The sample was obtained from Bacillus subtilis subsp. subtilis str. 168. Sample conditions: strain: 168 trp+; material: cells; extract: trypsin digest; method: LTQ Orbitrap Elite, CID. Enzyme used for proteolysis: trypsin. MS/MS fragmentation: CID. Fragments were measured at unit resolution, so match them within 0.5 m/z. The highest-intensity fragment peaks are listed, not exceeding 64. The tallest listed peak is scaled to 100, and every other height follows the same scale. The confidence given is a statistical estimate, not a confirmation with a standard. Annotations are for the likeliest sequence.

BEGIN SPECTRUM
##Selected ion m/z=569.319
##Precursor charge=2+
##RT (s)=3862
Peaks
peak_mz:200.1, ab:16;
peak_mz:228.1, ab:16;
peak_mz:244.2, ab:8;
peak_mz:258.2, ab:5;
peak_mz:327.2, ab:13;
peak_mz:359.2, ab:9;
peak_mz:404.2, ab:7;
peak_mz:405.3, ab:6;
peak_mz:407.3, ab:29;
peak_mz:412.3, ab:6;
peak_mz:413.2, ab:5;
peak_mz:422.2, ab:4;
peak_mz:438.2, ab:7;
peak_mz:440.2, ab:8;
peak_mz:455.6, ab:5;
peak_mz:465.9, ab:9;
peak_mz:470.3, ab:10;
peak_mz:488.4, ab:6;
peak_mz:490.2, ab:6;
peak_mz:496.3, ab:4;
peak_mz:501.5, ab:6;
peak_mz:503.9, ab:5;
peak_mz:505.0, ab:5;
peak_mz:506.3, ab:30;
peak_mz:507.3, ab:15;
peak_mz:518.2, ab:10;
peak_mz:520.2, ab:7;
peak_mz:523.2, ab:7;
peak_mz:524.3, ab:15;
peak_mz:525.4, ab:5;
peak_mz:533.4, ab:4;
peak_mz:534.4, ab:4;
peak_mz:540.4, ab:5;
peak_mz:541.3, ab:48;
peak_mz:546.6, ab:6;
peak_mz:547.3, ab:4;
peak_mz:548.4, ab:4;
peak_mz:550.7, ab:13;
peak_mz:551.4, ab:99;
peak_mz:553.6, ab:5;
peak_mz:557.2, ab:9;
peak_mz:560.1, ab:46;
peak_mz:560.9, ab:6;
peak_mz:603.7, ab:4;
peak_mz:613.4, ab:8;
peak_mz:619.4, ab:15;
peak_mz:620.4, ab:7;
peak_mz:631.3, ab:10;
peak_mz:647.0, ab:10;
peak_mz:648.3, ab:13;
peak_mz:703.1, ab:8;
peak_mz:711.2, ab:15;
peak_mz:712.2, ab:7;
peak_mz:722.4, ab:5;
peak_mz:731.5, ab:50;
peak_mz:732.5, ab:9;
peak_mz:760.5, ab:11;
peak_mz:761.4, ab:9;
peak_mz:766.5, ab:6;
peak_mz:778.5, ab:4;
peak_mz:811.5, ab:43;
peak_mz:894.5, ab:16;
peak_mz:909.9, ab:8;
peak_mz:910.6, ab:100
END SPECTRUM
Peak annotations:
  244.2 y2
  407.3 y3
  648.3 y5
  811.5 y6
  910.6 y7
  228.1 b2
  327.2 b3
  490.2 b4
  731.5 b6
  894.5 b7
  631.3 y5-NH3
  200.1 a2
  560.1 prec-H2O^2
  732.5 b6 13C
Match: (cam)-AVVYQIYPK [0.65]